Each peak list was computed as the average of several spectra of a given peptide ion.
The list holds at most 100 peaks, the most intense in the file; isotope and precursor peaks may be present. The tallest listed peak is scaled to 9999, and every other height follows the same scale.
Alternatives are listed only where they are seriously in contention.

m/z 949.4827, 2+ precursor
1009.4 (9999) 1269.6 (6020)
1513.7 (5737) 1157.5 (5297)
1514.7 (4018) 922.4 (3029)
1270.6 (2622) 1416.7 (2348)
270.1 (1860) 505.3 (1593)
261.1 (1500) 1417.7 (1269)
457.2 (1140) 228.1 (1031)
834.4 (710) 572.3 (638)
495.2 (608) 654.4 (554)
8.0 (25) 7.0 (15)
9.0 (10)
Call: VGIDPFLFSFDAAEELK
Match confidence: fairly high
Modifications: none; Calculated monoisotopic mass: 1896.9509 Da; Order not shown by the fragments: V1-I3, L7-F8, F10-K17
Annotation: y9 at 1009.4 | y11 at 1269.6 | y13 at 1513.7 | y13 13C at 1514.7 | y8 at 922.4 | y11 13C at 1270.6 | y12 at 1416.7 | b3 at 270.1 | y9²⁺ at 505.3 | y12 13C at 1417.7 | y5-NH3 at 572.3

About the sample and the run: The biological material was derived from Zea mays. Fragmentation mode: HCD. Fragment masses are of low resolution, good to about 0.5 m/z.